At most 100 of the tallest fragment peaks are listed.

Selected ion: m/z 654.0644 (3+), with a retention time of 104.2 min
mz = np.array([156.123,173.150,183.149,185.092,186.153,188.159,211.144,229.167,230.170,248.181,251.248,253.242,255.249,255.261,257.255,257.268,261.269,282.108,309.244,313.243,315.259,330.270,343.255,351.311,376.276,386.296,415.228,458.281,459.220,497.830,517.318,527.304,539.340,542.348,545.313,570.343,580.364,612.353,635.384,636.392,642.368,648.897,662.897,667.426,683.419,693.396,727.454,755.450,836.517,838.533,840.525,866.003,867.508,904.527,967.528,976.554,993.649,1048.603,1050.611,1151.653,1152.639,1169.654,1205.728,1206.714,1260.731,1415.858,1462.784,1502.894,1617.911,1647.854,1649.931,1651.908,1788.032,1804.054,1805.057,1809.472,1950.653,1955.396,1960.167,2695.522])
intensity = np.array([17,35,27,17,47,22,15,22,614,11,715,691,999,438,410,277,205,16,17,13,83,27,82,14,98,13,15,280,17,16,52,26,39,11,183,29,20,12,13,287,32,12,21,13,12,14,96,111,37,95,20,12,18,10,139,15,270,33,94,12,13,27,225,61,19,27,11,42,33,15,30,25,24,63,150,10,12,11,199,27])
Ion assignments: [(376.276, "y1"), (539.340, "y2"), (636.392, "y3"), (993.649, "y4"), (1205.728, "y6"), (1415.858, "y8"), (1502.894, "y9"), (1617.911, "y10"), (343.255, "b1"), (458.281, "b2"), (545.313, "b3"), (642.368, "b4"), (755.450, "b5"), (967.528, "b7"), (662.897, "b8^2"), (527.304, "b3-H2O"), (315.259, "a1"), (517.318, "a3"), (727.454, "a5"), (1960.167, "p"), (570.343, "int. PDK[+229.1629]"), (230.170, "tag ion")]
Possible peptides:
* [+229.1629]-LDSPLPDK[+229.1629]PYK[+229.1629] (0.99)
Formula: C83[13C]12H153N16[15N]3O24 | Intensity explained: 37% | Cleavages seen: 9 of 10 | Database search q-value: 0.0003 | From protein: Cytochrome c oxidase subunit 4 (A0A3Q2GGP2) | Protein positions: 52-62 | Organism: Cyprinodon variegatus

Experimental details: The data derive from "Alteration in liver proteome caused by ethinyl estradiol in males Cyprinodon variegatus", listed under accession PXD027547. Sample organism: Cyprinodon variegatus. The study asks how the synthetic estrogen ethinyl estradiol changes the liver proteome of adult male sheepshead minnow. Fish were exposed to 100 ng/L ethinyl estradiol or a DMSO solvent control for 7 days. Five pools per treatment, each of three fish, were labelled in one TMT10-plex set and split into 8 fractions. Sample details: run type: fraction series; material: liver; sex: male; TMT mix: 5 ethinyl estradiol 100 ng/L pools and 5 solvent control (DMSO) pools; time: 7 days exposure. Proteins were proteolysed with trypsin. These spectra were measured on LTQ Orbitrap Elite.